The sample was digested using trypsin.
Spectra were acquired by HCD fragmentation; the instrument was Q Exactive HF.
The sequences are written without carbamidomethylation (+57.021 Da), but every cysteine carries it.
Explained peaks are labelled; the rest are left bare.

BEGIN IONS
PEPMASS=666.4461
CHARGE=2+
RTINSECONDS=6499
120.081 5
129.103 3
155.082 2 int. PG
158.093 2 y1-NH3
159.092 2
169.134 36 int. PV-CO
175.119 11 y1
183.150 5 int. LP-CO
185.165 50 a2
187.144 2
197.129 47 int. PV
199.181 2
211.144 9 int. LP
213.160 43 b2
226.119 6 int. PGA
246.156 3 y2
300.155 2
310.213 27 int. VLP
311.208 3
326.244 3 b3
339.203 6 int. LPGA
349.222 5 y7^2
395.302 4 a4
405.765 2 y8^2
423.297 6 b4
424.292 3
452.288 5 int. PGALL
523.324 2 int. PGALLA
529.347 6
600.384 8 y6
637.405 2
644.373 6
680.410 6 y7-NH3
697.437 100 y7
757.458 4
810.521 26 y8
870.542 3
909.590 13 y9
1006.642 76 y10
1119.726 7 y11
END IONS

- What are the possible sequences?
  LVLPVLPGALLAR (very high, 98%)